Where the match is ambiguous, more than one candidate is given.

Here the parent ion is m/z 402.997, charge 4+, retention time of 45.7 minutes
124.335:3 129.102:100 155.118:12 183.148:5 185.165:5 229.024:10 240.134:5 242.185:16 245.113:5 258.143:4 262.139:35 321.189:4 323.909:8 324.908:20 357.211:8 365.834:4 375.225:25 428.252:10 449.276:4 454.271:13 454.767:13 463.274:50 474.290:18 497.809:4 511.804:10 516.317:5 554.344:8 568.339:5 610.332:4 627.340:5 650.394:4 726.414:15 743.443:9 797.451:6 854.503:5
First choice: KEVAAQVKAPLVLKD
Confidence in the match: 0.99
Mods: none
Formula: C73H129N19O21
Theoretical neutral mass: 1607.9610 Da
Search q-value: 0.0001
Protein: Parkinson disease protein 7 (PARK7, Q99497)
Protein positions: 175-189
Taxon: Homo sapiens
Fragment ions:
* 262.139 = y2+
* 375.225 = y3+
* 474.290 = y4+
* 258.143 = b2+
* 357.211 = b3+
* 428.252 = b4+
* 627.340 = b6+
* 726.414 = b7+
* 854.503 = b8+
* 463.274 = b9++
* 511.804 = b10++
* 568.339 = b11++
* 245.113 = y2-NH3+
* 240.134 = b2-H2O+
* 454.271 = b9-H2O++
* 454.767 = b9-NH3++
* 242.185 = int. LK

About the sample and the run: The sample was obtained from Homo sapiens. Recorded for this sample: material: frontal cortex; clinical group: Alzheimer's disease. The protease used was Lys-N. For these measurements the instrument was Orbitrap Eclipse and fragmentation was done by HCD.